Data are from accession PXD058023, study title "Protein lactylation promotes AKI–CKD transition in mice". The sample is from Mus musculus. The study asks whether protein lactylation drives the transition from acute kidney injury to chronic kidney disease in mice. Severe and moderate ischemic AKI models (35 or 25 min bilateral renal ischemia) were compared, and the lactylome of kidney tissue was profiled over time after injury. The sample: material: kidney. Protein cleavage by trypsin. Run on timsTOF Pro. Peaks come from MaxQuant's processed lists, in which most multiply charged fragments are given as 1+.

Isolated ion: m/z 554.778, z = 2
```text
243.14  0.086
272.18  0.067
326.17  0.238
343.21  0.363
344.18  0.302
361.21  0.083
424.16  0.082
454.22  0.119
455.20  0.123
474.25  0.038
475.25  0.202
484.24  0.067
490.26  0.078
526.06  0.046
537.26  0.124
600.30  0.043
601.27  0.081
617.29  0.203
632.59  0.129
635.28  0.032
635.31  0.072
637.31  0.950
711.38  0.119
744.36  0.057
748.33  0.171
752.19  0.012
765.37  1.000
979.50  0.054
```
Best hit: EK(hib)QYMAPR
Confidence: highly likely, 90%
Matched intensity: 74% | Bond coverage: 6 of 7 | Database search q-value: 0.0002 | Source protein: Importin-7 (Ipo7, Q9EPL8) | Taxon: Mus musculus | Residues the ladder does not order: P7-R8
Fragment ions:
765.37 → y6
637.31 → y5
343.21 → y3
344.18 → b2
326.17 → b2-H2O
617.29 → b4-H2O
748.33 → b5-H2O
454.22 → b3-H2O
490.26 → y7++
635.31 → b4
272.18 → y2
979.50 → y7
474.25 → y4